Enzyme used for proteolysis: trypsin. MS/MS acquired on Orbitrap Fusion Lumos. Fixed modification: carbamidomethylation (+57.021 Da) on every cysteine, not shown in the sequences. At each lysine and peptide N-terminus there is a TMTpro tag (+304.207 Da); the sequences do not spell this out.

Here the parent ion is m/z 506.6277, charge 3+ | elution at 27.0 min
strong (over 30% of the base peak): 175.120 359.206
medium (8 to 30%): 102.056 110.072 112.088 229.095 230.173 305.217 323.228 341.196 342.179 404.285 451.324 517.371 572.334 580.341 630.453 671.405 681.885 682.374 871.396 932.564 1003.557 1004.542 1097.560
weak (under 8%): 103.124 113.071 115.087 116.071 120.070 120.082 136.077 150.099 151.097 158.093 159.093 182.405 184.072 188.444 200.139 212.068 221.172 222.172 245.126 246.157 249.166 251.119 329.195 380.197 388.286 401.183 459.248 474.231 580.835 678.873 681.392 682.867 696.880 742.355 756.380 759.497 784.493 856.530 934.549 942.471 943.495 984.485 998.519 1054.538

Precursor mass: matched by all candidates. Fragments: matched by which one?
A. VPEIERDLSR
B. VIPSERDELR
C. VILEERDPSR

C.

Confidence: 99%
Peak assignments: 102.056 imm. E, 112.088 imm. R-NH3, 158.093 y1-NH3, 175.120 y1, 245.126 y2-NH3, 305.217 tag ion, 341.196 y3-H2O, 342.179 y3-NH3, 359.206 y3, 380.197 y6++, 401.183 internal ERD, 404.285 b1, 474.231 y4, 517.371 b2, 580.341 b7++, 630.453 b3, 742.355 y6-NH3, 759.497 b4, 871.396 y7-NH3, 984.485 y8-NH3, 1097.560 y9-NH3